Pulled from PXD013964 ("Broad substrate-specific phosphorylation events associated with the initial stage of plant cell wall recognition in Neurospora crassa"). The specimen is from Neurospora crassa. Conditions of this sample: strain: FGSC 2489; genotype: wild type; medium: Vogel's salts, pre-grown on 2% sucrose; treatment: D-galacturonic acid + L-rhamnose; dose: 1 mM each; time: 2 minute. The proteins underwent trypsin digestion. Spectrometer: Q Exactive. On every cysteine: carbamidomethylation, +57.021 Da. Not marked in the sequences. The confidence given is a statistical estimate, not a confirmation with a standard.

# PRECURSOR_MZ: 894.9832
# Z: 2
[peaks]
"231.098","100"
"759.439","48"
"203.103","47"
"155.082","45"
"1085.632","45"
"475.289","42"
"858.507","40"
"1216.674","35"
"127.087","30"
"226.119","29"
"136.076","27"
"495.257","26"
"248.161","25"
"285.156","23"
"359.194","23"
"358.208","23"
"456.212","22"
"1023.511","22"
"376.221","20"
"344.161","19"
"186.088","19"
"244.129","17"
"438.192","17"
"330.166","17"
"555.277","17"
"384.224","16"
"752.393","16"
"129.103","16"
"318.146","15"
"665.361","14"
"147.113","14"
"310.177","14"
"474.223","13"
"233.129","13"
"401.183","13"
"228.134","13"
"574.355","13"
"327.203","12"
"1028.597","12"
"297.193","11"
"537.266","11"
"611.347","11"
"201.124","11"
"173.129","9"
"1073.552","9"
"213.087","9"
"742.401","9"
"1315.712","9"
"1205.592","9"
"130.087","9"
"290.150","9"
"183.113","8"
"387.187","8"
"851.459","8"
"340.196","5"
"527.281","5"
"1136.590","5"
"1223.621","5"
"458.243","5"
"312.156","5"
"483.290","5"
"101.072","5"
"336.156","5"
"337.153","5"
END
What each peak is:
- 147.113: y1 +K
- 248.161: y2 +T
- 376.221: y3 +Q
- 475.289: y4 +V
- 574.355: y5 +V
- 759.439: y7 +GQ
- 858.507: y8 +V
- 1085.632: y11 +GGI
- 1216.674: y12 +M
- 231.098: b2 +TE
- 330.166: b3 +V
- 387.187: b4 +G
- 474.223: b5 +S
- 129.103: y1-H2O
- 130.087: y1-NH3
- 358.208: y3-H2O
- 359.194: y3-NH3
- 213.087: b2-H2O
- 312.156: b3-H2O
- 456.212: b5-H2O
- 555.277: b6-H2O
- 203.103: a2
- 186.088: internal-GQ
- 226.119: internal-VGS-H2O
- 228.134: internal-QV
- 244.129: internal-VGS
- 285.156: internal-VGQ
- 318.146: internal-SVM
- 327.203: internal-QVV
- 384.224: internal-VGQV
- 101.072: Imm-Q
Possible sequences:
  TEVGSVMGGIVGQVVQTK, confident
Chemical formula: C76H133N21O26S
Theoretical neutral mass: 1787.9451 Da
Matched intensity: 64%
Bonds covered: 13 of 17
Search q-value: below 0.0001
Source protein: Dehydrogenase FUB6 (mig-4, Q7S2T5)
Protein positions: 115-132